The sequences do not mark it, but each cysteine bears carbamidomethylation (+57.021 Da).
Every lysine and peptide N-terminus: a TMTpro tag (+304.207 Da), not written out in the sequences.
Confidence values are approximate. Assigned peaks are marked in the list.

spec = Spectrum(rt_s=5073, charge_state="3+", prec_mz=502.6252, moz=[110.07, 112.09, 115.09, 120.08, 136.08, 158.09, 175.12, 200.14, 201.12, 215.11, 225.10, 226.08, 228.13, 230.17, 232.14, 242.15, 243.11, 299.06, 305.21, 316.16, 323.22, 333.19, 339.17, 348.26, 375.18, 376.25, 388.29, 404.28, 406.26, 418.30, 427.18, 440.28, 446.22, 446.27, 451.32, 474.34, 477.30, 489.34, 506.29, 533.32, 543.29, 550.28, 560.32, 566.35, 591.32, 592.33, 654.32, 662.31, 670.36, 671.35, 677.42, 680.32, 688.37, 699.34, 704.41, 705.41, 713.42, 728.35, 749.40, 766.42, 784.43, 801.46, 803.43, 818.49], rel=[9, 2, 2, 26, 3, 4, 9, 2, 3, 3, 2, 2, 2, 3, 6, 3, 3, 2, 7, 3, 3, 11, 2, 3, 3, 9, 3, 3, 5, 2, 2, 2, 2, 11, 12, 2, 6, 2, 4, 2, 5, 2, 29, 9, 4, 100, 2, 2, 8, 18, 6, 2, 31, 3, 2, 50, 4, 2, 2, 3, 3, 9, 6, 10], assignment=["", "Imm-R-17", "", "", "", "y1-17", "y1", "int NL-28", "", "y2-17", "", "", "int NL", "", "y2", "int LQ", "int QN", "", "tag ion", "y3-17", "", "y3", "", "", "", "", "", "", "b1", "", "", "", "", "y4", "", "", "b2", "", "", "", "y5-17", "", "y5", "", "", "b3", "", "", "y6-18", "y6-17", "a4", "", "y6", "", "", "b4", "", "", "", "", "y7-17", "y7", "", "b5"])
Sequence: TADILQNLTGR
Certainty: 99%
Calculated monoisotopic mass: 1504.8534 Da; Cleavages seen: 10 of 10; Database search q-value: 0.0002; Observed mass: 1504.854 Da; Order not fixed by the main ion series: none

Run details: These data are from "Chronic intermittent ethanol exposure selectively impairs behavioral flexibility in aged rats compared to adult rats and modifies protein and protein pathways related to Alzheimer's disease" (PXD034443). This one is from Rattus norvegicus. The sample: material: hippocampus; time: young adult (8 weeks old at start); tmt mix: ethanol gavage and water gavage rats; fraction: 9. Digestion of the proteins employed trypsin. Data acquired on Q Exactive HF.